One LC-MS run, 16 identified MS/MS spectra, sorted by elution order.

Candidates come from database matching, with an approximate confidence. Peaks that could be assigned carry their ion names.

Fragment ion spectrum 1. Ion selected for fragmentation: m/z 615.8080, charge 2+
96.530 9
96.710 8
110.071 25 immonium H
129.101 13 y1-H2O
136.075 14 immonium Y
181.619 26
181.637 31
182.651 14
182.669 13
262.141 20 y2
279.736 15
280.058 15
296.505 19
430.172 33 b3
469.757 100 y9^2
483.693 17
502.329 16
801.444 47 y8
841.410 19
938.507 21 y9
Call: YEHGAAVIQDK, 90%
Backbone bonds with an ion: 3 of 10; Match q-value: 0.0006; Neutral mass: 1229.601 Da; Order taken from the database: Y1-E2, G4-Q9, D10-K11

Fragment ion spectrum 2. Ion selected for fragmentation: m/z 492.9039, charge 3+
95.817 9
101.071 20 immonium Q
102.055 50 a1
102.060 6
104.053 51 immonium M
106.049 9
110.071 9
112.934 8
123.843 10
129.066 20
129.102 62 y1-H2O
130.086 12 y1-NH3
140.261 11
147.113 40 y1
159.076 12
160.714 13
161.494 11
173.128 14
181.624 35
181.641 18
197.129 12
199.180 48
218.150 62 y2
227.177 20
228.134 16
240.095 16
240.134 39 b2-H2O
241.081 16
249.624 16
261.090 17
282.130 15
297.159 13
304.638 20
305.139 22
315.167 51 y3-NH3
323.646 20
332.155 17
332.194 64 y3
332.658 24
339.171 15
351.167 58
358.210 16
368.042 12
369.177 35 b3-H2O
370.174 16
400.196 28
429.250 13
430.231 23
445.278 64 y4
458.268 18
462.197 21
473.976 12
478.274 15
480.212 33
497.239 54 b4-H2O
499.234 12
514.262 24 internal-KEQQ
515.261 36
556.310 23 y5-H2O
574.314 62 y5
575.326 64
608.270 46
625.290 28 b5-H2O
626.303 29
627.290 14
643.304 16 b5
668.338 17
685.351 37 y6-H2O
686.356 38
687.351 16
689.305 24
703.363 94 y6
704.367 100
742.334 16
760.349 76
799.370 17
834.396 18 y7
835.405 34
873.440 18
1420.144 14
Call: EKEQQMEELNAK, 99%
Backbone bonds with an ion: 7 of 11; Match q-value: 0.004; Neutral mass: 1475.690 Da; Order taken from the database: E1-Q5

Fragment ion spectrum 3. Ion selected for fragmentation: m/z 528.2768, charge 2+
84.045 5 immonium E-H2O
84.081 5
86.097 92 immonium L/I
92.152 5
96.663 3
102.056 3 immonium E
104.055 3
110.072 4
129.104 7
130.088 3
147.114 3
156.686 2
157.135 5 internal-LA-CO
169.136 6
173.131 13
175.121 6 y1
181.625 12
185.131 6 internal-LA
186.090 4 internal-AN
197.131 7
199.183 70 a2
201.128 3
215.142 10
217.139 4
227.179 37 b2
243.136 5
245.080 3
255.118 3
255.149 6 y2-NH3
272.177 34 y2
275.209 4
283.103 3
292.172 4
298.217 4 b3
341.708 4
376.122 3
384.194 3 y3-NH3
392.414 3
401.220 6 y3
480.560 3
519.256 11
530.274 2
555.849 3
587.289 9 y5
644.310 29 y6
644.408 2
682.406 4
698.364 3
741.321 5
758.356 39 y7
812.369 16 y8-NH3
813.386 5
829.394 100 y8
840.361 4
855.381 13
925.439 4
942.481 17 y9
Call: ILANGGEEPR, 99%
Backbone bonds with an ion: 8 of 9; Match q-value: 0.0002; Neutral mass: 1054.539 Da; Order taken from the database: G6-E7

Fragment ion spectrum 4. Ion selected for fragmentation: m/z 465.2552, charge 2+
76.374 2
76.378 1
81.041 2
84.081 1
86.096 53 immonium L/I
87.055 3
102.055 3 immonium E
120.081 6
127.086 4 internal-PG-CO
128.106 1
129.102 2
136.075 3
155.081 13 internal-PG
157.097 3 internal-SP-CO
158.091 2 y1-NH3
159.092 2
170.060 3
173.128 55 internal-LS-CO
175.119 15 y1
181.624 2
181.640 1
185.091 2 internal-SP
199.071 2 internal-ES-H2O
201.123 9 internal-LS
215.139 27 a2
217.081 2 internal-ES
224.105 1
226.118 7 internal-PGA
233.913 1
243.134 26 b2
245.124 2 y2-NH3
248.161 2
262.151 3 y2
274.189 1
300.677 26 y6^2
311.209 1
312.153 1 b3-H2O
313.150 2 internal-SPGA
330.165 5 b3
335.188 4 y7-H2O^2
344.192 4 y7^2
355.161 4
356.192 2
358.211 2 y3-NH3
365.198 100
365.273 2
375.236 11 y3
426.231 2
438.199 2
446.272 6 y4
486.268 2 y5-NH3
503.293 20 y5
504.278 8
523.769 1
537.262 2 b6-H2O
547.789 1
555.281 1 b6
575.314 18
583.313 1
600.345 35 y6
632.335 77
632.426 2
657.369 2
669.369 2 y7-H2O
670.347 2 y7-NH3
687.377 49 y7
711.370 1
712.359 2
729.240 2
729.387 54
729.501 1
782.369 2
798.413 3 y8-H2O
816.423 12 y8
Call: IESPGALSR, 99%
Backbone bonds with an ion: 8 of 8; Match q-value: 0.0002; Neutral mass: 928.496 Da; Order taken from the database: none

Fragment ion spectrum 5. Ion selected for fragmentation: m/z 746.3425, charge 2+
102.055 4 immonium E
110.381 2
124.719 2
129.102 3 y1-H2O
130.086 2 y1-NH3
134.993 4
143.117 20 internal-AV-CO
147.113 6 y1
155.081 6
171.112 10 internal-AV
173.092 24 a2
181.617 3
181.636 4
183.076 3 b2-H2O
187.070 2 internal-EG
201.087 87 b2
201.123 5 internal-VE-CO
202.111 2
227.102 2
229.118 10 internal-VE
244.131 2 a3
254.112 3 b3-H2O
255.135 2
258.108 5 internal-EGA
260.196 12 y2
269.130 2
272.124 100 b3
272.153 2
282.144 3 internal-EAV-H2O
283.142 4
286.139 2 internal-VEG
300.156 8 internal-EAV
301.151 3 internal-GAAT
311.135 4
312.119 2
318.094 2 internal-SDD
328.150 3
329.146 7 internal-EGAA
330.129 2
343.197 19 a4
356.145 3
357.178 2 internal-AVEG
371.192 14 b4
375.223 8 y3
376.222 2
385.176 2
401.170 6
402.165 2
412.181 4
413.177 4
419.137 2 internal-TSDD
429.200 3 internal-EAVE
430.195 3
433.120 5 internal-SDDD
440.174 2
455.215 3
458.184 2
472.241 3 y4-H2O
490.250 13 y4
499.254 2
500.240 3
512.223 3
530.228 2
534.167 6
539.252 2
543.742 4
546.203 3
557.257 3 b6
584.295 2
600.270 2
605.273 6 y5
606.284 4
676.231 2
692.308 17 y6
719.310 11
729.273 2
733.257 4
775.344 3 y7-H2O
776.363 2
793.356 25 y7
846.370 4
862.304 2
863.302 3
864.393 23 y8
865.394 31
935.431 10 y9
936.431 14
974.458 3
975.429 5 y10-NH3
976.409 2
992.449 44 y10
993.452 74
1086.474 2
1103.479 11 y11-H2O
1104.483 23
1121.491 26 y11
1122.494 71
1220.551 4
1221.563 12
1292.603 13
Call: AEAVEGAATSDDDLK, 99%
Backbone bonds with an ion: 13 of 14; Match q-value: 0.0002; From protein: SKP1-like protein 1A (SKP1A, Q39255); Neutral mass: 1490.670 Da; Order taken from the database: A1-E2

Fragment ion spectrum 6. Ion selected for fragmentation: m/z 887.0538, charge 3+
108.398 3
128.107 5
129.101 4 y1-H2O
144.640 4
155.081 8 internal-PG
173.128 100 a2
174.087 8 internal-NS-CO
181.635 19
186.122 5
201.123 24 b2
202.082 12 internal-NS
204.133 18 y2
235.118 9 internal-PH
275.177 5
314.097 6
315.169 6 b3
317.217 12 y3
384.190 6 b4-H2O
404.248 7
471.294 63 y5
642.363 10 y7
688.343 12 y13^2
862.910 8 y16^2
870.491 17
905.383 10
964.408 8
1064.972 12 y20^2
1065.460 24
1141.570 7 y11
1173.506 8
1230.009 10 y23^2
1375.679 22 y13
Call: SINSESDSDSDFPHENQQGNPGLGK, 90%
Backbone bonds with an ion: 10 of 24; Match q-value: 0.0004; Neutral mass: 2658.140 Da; Order taken from the database: S1-I2, S4-E5, S6-D9, S10-F12, P13-H14, E15-Q18, G19-N20, P21-G22, G24-K25

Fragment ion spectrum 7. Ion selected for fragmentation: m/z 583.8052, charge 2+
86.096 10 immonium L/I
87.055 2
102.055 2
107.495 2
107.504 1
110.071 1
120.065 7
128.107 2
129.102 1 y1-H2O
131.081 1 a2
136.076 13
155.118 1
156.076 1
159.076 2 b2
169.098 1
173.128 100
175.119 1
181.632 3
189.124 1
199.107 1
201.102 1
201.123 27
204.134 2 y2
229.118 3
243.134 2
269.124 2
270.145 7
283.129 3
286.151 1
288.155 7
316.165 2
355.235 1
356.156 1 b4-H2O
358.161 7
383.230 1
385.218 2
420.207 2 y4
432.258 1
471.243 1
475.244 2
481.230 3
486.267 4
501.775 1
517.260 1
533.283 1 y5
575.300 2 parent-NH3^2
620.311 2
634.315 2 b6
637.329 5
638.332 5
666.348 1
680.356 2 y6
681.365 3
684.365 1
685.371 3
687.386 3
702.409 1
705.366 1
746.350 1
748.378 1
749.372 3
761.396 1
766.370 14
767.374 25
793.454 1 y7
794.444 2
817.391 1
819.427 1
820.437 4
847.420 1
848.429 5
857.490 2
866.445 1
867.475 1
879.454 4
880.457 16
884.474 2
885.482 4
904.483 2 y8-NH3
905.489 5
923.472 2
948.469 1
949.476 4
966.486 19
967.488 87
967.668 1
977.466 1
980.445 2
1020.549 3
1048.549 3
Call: TGSQLFLTDGK, 90%
Backbone bonds with an ion: 6 of 10; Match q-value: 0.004; Neutral mass: 1165.596 Da; Order taken from the database: T1-G2, S3-Q4, T8-D9, G10-K11

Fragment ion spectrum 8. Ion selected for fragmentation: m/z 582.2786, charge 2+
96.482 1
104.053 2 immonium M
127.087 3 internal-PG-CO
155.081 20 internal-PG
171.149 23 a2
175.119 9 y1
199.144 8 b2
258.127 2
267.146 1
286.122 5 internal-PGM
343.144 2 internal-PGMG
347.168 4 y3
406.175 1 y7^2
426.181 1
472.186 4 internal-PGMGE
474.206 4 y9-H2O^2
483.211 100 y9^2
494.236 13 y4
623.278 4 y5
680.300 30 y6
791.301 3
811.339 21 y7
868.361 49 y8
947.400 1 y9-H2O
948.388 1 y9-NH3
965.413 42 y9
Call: VVPGMGEFGDR, 99%
Backbone bonds with an ion: 8 of 10; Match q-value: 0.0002; Neutral mass: 1162.543 Da; Order taken from the database: G9-D10

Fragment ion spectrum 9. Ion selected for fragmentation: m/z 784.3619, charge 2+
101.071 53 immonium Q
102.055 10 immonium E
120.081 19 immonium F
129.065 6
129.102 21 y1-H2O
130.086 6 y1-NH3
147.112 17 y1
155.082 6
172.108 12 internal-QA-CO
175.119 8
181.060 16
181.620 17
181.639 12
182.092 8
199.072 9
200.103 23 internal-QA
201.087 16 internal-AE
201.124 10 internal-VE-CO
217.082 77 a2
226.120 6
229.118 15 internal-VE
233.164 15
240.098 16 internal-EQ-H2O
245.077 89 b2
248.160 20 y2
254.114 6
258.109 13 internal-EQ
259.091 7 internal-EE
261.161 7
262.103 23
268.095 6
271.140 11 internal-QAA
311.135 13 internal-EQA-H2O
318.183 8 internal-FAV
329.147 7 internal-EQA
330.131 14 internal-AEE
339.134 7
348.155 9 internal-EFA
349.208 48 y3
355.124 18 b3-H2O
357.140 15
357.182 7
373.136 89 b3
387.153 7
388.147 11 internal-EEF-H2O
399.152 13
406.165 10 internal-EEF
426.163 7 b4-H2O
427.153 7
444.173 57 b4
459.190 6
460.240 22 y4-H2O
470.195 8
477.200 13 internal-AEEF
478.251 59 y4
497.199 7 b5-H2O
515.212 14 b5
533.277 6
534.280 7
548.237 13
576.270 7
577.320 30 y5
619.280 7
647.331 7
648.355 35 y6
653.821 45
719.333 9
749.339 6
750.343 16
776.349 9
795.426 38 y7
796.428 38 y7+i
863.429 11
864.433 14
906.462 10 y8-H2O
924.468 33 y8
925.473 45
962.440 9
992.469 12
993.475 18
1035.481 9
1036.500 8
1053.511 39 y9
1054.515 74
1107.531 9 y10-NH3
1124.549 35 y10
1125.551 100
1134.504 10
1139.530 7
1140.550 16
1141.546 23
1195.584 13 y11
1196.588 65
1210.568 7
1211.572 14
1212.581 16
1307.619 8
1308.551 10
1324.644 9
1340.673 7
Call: DEQAAEEFAVETTK, 99%
Backbone bonds with an ion: 12 of 13; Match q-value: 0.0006; Neutral mass: 1566.709 Da; Order taken from the database: D1-E2

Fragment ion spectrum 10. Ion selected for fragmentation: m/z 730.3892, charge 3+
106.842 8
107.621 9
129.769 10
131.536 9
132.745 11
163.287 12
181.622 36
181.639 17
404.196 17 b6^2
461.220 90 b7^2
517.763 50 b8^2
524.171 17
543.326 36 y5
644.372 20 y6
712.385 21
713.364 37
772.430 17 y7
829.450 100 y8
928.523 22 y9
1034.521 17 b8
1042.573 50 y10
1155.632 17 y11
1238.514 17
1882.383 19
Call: HLHQQYNLLNVGQTPTGIR, 99%
Backbone bonds with an ion: 9 of 18; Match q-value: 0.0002; Neutral mass: 2188.146 Da; Order taken from the database: H1-Y6, P15-R19

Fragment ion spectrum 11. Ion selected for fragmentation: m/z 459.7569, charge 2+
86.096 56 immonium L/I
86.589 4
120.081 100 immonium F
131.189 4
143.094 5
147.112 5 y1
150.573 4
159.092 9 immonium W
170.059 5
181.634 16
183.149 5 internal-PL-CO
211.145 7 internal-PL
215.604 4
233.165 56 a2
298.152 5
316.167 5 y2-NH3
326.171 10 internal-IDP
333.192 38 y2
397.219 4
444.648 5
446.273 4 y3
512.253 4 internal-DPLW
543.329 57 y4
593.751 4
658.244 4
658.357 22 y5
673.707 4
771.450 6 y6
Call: FIDPLWK, 99%
Backbone bonds with an ion: 6 of 6; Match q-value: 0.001; Neutral mass: 917.499 Da; Order taken from the database: none

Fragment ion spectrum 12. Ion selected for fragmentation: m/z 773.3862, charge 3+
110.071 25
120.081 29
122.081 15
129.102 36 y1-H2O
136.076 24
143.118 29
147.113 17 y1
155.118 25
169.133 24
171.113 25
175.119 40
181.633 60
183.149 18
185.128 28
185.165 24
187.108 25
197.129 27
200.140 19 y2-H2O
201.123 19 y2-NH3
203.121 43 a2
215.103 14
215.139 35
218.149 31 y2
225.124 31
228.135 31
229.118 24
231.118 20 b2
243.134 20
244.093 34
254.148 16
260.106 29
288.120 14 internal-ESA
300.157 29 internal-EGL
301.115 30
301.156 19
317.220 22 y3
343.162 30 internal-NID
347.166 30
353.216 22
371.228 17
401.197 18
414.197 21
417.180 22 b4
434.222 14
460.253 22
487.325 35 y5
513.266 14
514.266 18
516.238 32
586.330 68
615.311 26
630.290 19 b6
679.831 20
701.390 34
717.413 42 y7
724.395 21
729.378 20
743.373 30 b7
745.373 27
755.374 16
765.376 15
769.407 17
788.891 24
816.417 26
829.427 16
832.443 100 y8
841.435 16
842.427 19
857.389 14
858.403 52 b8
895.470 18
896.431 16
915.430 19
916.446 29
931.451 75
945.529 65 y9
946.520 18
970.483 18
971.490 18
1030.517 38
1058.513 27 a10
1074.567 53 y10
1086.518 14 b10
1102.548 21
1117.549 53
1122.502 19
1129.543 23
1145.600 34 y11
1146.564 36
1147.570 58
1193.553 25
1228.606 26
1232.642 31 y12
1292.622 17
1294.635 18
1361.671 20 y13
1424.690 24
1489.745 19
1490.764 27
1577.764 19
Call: VMADVNIDVESAEIDTEGLVAK, 99%
Backbone bonds with an ion: 16 of 21; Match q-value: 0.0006; Neutral mass: 2317.137 Da; Order taken from the database: V1-M2, A3-D4, V5-N6, T16-E17, G18-L19

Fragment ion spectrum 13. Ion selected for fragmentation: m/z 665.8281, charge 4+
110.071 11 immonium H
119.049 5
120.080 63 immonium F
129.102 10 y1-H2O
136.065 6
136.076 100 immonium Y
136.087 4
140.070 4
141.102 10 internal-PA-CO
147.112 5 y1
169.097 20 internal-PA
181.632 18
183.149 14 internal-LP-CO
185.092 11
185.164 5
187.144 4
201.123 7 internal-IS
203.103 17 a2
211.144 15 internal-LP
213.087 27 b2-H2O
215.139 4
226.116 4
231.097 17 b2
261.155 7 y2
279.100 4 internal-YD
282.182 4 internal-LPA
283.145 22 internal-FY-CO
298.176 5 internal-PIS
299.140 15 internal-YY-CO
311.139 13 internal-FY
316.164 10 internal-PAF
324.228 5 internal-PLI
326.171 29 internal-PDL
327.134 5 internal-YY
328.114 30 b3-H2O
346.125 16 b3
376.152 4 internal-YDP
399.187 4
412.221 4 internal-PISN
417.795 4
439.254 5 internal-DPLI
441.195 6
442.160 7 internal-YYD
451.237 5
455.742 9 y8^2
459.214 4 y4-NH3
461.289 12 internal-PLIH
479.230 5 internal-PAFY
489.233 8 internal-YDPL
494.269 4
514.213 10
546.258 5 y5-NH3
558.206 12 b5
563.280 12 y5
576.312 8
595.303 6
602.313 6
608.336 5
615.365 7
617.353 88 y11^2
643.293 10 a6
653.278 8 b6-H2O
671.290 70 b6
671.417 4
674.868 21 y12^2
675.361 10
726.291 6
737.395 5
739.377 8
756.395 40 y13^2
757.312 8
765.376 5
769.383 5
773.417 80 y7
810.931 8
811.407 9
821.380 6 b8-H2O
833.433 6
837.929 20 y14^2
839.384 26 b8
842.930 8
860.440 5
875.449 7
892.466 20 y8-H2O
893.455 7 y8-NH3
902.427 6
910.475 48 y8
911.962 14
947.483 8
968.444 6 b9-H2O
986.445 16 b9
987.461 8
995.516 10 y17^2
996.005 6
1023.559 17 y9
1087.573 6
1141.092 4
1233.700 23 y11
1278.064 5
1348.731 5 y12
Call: TEDPDLPAFYYDPLIHPISNTNK, 99%
Backbone bonds with an ion: 15 of 22; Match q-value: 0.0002; Neutral mass: 2659.283 Da; Order taken from the database: T1-E2, P4-D5, P7-A8, P13-L14, P17-I18, S19-T21

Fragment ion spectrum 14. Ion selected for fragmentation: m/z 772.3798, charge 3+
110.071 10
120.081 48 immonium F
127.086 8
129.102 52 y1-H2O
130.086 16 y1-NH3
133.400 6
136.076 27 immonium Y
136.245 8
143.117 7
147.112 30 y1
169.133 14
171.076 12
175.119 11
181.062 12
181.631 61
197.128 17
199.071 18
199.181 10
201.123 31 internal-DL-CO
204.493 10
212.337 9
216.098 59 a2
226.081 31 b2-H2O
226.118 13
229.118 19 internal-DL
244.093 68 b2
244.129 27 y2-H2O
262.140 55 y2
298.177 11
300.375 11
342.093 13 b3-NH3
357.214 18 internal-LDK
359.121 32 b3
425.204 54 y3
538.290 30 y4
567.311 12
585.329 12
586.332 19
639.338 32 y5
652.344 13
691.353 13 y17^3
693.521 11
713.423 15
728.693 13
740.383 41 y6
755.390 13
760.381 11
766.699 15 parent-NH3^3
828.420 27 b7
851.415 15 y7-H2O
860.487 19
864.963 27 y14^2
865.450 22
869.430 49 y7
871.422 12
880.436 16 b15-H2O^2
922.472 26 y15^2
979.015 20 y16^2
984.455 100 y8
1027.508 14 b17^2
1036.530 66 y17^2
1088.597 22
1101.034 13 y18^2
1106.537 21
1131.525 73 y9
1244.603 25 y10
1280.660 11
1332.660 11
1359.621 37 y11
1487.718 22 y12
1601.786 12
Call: NEDLDKLKDLFDETTLYDK, 99%
Backbone bonds with an ion: 17 of 18; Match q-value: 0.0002; Neutral mass: 2314.118 Da; Order taken from the database: K6-L7

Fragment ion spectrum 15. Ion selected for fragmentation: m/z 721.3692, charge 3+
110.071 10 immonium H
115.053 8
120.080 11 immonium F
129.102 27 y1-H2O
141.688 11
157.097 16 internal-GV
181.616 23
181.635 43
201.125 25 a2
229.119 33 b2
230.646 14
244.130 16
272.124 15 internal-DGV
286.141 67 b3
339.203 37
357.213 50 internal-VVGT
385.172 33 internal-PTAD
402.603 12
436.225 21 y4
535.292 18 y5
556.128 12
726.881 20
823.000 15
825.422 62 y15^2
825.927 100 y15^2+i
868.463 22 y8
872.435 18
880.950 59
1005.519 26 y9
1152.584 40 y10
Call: LDGVQPTADIFHSFVVGTMK, 90%
Backbone bonds with an ion: 8 of 19; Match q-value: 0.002; Neutral mass: 2161.086 Da; Order taken from the database: L1-D2, V4-Q5, P6-I10, S13-V15, G17-K20

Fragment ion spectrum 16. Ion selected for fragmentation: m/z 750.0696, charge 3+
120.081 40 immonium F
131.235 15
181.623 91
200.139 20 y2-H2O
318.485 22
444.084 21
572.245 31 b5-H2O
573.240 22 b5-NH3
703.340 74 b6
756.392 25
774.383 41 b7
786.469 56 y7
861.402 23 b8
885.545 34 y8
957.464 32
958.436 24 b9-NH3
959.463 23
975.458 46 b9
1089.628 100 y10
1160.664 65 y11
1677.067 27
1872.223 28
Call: NPQSYIASNIAGFVNLLEVAK, 85% / anything else, 15%
Backbone bonds with an ion: 8 of 20; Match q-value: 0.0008; From protein: UDP-glucuronate 4-epimerase 6 (GAE6, Q9LIS3); Neutral mass: 2247.187 Da; Order taken from the database: N1-I6, G12-F13, N15-K21

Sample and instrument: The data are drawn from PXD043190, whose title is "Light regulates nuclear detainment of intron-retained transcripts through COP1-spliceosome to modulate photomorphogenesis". Sample source (organism): Arabidopsis thaliana. Enzymatic digestion was performed using trypsin. Spectra were acquired by HCD fragmentation; the instrument was Orbitrap Fusion.